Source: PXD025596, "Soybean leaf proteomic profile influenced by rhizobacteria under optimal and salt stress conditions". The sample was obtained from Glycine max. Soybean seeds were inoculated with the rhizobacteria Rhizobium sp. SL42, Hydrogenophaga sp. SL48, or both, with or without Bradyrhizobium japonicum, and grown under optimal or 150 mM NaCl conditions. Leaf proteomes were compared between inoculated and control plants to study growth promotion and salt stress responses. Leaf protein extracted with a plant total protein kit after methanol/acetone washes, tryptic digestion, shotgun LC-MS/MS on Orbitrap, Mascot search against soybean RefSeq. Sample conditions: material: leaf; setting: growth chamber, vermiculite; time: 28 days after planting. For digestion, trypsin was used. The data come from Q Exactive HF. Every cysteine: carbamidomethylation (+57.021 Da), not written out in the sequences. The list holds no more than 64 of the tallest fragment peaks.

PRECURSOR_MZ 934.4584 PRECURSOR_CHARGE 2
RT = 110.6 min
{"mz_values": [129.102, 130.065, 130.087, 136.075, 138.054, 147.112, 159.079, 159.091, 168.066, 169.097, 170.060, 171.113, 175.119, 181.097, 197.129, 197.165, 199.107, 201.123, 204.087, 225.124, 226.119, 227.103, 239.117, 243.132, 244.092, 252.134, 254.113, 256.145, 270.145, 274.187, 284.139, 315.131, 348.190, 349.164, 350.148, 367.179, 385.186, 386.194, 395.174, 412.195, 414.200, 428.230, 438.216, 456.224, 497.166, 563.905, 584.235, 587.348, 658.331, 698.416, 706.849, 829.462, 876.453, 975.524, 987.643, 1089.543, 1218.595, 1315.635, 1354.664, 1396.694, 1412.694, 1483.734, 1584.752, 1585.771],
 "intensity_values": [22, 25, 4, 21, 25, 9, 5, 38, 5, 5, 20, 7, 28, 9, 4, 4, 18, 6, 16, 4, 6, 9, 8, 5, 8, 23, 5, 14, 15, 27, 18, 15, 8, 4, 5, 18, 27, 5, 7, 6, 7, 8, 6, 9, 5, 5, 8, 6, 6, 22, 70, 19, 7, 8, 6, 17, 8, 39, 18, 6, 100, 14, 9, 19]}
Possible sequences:
* WPTAPPEMEMPVVEVR	99%
Chemical formula: C84H130N20O24S2
Precursor error: +0.8 ppm
Cleavages seen: 10 of 15
Measured neutral mass: 1866.902 Da
Residues whose order the peaks leave open: W1-P2, M8-E9, P11-E14
Explained peaks: 175.119: y1, 274.187: y2, 698.416: y6, 829.462: y7, 1089.543: y9, 1218.595: y10, 1315.635: y11, 658.331: y11++, 1412.694: y12, 706.849: y12++, 1483.734: y13, 1584.752: y14, 284.139: b2, 385.186: b3, 456.224: b4, 367.179: b3-H2O, 438.216: b4-H2O, 256.145: a2, 428.230: a4, 169.097: internal-AP, 171.113: internal-PT-CO, 181.097: internal-PT-H2O, 197.129: internal-PV, 199.107: internal-PT, 227.103: internal-PE, 252.134: internal-PTA-H2O, 270.145: internal-PTA, 584.235: internal-PPEME, 159.091: imm. W